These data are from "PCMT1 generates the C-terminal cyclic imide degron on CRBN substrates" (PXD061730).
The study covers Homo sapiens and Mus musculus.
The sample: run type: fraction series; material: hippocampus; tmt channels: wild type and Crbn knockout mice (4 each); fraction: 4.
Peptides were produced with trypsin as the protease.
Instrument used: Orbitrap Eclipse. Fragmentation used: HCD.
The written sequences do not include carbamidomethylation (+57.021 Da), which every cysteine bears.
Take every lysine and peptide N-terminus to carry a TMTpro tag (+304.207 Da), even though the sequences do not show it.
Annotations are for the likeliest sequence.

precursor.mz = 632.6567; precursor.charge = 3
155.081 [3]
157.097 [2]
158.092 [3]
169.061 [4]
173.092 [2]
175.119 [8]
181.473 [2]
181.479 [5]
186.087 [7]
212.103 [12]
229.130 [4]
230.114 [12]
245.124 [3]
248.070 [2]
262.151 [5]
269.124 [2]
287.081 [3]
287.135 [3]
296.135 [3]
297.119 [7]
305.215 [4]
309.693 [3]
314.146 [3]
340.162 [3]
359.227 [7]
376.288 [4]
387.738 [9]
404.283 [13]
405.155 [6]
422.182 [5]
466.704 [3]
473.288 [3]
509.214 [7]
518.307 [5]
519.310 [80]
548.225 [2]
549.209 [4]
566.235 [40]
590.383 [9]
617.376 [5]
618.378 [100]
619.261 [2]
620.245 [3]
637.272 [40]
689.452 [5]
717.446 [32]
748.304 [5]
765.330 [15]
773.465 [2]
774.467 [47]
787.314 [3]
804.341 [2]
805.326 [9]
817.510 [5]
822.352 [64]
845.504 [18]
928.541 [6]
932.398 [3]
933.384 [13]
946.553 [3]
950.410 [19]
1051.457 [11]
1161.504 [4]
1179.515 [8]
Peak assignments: 155.081 internal AT-H2O | 157.097 internal VG | 158.092 y1-NH3 | 173.092 internal AT | 175.119 y1 | 186.087 internal QG | 212.103 internal TQ-H2O | 230.114 internal TQ | 245.124 y2-NH3 | 248.070 internal SC | 262.151 y2 | 269.124 internal TQG-H2O | 287.135 internal TQG | 305.215 intact tag | 314.146 internal QGQ | 376.288 a1 | 404.283 b1 | 405.155 y3-NH3 | 422.182 y3 | 466.704 y9-H2O(2+) | 509.214 y4 | 519.310 b2 | 548.225 y5-H2O | 549.209 y5-NH3 | 566.235 y5 | 590.383 a3 | 618.378 b3 | 619.261 y6-H2O | 620.245 y6-NH3 | 637.272 y6 | 689.452 a4 | 717.446 b4 | 748.304 y7-NH3 | 765.330 y7 | 774.467 b5 | 804.341 y8-H2O | 805.326 y8-NH3 | 817.510 a6 | 822.352 y8 | 845.504 b6 | 928.541 b7-H2O | 932.398 y9-H2O | 933.384 y9-NH3 | 946.553 b7 | 950.410 y9 | 1051.457 y10 | 1161.504 y12-H2O | 1179.515 y12
Top hit: VDVVGATQGQAGSCSR, 0.99
Molecular formula: C70[13C]7H131N23[15N]2O28S
Mass error: -0.5 ppm
Matched intensity: 91%
Bond coverage: 15 of 15
From protein: Eukaryotic translation initiation factor 4B (Eif4b, Q8BGD9)
Position in protein: 530-545
Neutral mass: 1894.948 Da
Order not shown by the fragments: none